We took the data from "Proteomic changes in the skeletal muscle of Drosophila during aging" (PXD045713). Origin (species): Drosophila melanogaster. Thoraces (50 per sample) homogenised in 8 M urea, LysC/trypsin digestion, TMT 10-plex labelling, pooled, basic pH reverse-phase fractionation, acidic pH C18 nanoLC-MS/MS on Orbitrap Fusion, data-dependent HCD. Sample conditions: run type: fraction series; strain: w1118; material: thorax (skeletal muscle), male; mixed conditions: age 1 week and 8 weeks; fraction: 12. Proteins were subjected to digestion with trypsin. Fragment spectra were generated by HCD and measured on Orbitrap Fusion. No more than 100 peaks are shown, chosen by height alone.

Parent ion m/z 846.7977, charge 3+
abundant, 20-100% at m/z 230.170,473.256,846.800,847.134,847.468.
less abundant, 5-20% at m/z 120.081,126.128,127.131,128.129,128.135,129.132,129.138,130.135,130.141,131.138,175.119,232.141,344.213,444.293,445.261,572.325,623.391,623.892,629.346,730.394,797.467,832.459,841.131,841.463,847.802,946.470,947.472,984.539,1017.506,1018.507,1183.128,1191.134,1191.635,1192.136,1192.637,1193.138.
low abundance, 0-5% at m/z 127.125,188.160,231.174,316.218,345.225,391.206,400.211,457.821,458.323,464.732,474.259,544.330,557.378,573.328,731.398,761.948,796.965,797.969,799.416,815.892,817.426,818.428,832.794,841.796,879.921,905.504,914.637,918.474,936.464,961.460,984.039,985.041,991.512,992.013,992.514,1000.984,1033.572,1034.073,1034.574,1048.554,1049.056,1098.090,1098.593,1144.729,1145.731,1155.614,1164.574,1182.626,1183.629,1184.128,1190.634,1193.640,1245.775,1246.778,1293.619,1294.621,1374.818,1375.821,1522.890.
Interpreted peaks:
  175.119 y1
  232.141 y2
  345.225 y3
  444.293 y4
  557.378 y5
  914.637 y6
  457.821 y6++
  1144.729 y8
  1245.775 y9
  623.391 y9++
  1374.818 y10
  796.965 y12++
  984.039 y16++
  1033.572 y17++
  1098.090 y18++
  344.213 b1
  473.256 b2
  572.325 b3
  629.346 b4
  730.394 b5
  817.426 b6
  946.470 b7
  1017.506 b8
  1164.574 b9
  1293.619 b10
  991.512 b14++
  799.416 b6-H2O
  316.218 a1
  445.261 a2
  544.330 a3
  918.474 a7
  841.131 parent-NH3+++
  846.800 parent+++
  120.081 imm F
  230.170 cleaved tag
  126.128 reporter
  127.125 reporter
  127.131 reporter
  128.129 reporter
  128.135 reporter
  129.132 reporter
  129.138 reporter
  130.135 reporter
  130.141 reporter
  131.138 reporter
  231.174 cleaved tag isotope
  458.323 y6++ isotope
  474.259 b2 isotope
  573.328 b3 isotope
  623.892 y9++ isotope
  731.398 b5 isotope
  797.467 y12++ isotope
  797.969 y12++ 2nd isotope
  818.428 b6 isotope
  841.463 parent-NH3+++ isotope
  841.796 parent-NH3+++ 2nd isotope
  947.472 b7 isotope
  992.013 b14++ isotope
  992.514 b14++ 2nd isotope
  1018.507 b8 isotope
  1034.073 y17++ isotope
  1034.574 y17++ 2nd isotope
  1098.593 y18++ isotope
  1145.731 y8 isotope
  1246.778 y9 isotope
  1294.621 b10 isotope
  1375.821 y10 isotope
Rank 1: (tmt)-NEVGTSEAFETTEK(tmt)IVLGR
Chance of being right: 99%
Modified residues: a TMT 6/10/11-plex tag on the N-terminus and a TMT 6/10/11-plex tag on K14; Calculated mass: 2537.3743 Da; Bonds covered: 17 of 18; From protein: Titin (sls, Q9I7U4); Protein positions: 17837-17855; Species: Drosophila melanogaster; Observed mass: 2537.371 Da; Order taken from the database: T12-E13